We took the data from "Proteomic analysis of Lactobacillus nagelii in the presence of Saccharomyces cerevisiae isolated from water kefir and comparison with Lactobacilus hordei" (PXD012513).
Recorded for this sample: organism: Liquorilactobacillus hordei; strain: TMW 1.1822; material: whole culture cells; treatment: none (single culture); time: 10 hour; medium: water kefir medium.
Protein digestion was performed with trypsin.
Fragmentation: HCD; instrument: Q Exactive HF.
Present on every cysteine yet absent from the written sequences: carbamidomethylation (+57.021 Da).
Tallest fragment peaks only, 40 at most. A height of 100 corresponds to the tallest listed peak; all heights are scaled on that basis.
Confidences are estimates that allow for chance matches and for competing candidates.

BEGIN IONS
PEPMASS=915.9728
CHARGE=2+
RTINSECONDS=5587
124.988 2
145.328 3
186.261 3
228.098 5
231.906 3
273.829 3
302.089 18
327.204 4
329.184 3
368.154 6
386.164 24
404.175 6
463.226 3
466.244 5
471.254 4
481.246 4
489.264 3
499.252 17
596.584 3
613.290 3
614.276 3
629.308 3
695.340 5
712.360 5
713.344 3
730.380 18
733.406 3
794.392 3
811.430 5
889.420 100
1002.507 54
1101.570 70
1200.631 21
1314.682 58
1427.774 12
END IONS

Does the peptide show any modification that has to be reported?
No, none.

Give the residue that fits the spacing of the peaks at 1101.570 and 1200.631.
With a residue mass of 99.068, valine (V) matches the gap of 99.061.

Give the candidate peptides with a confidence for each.
SSAGTINVVLPYYGYAR
Probability: 99%
Not ruled out: -

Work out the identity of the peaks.
228.10  b3-H2O
327.20  internal-INV
329.18  internal-TIN
386.16  b5-H2O
404.18  b5
466.24  y4
499.25  b6-H2O
613.29  b7-H2O
614.28  b7-NH3
629.31  y5
712.36  b8-H2O
713.34  b8-NH3
730.38  b8
811.43  b9-H2O
889.42  y7
1002.51  y8
1101.57  y9
1200.63  y10
1314.68  y11
1427.77  y12